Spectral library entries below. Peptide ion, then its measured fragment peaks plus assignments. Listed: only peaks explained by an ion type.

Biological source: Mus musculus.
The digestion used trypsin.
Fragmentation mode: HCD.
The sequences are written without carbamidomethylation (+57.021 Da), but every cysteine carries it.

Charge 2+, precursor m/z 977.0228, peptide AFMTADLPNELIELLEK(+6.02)
```text
104.053(22) (imm M),
120.081(27) (imm F),
153.133(8) (y1),
173.092(5) (int(TA)),
191.118(47) (a2),
205.101(8) (int(MT-CO)),
212.103(4) (int(PN)),
215.085(10) (int(MT-H2O)),
219.113(62) (b2),
227.175(3) (int(LI)),
229.118(3) (int(DL)),
233.095(20) (int(MT)),
243.134(7) (int(EL)),
251.120(5) (int(FM-CO)),
264.165(8) (y2-H2O),
279.116(4) (int(FM)),
282.175(10) (y2),
286.122(9) (int(MTA-H2O)),
288.119(26) (int(TAD)),
300.155(8) (int(ADL)),
304.132(3) (int(MTA)),
341.145(17) (int(PNE)),
350.153(13) (b3),
356.217(8) (int(ELI)),
362.152(9) (int(FMT-H2O)),
380.164(3) (int(FMT)),
395.259(13) (y3),
401.202(3) (int(TADL)),
419.159(21) (int(MTAD)),
433.190(14) (b4-H2O),
451.200(13) (b4),
454.229(33) (int(LPNE)),
469.301(4) (int(LIEL)),
485.260(3) (int(ELIE)),
504.222(6) (b5-H2O),
508.344(17) (y4),
522.238(3) (b5),
567.313(16) (int(PNELI)),
602.349(6) (y10^2),
619.253(11) (b6-H2O),
619.376(4) (y5-H2O),
637.265(10) (b6),
637.385(24) (y5),
696.355(17) (int(PNELIE)),
732.340(5) (b7-H2O),
750.467(11) (y6),
863.552(8) (y7),
992.596(4) (y8),
1106.634(5) (y9),
1186.673(3) (y10-NH3),
1203.691(100) (y10),
1316.775(14) (y11),
1431.801(15) (y12),
1502.839(10) (y13),
1603.887(8) (y14)
```
Confidence: high, 99%

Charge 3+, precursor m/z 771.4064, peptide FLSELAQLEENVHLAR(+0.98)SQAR
```text
101.071(8) (imm Q),
102.055(9) (imm E),
110.072(12) (imm H),
120.081(100) (imm F),
157.133(4) (int(LA-CO)),
173.128(2) (int(LS-CO)),
175.119(12) (y1),
183.112(4) (int(LS-H2O)),
185.128(5) (int(LA)),
189.087(5) (int(SE-CO)),
199.071(4) (int(SE-H2O)),
200.102(10) (int(AQ)),
201.123(12) (int(LS)),
215.138(8) (int(EL-CO)),
217.081(23) (int(SE)),
233.164(78) (a2),
242.149(6) (int(QL)),
243.134(13) (int(EL)),
246.155(2) (y2),
261.159(38) (b2),
312.155(8) (int(LSE-H2O)),
313.186(12) (int(LAQ)),
330.163(21) (int(LSE)),
330.182(4) (b3-H2O),
348.190(9) (b3),
374.213(2) (y3),
401.203(5) (int(SELA)),
442.229(4) (int(ELAQ)),
459.225(8) (b4-H2O),
461.245(22) (y4),
470.260(5) (y8^2),
477.232(6) (b4),
618.329(8) (y5),
689.370(15) (y6),
697.341(2) (y12-NH3^2),
705.856(7) (y12^2),
762.400(10) (y13^2),
802.455(15) (y7),
817.917(12) (y14-NH3^2),
853.433(6) (y15-NH3^2),
861.950(8) (y15^2),
862.448(10) (y15^2 iso1),
918.489(2) (y16^2),
922.480(7) (y8-NH3),
939.511(22) (y8),
1018.013(4) (y18-NH3^2),
1026.523(5) (y18^2),
1038.576(2) (y9),
1152.617(7) (y10),
1281.656(2) (y11)
```
Confidence: fairly high, 90%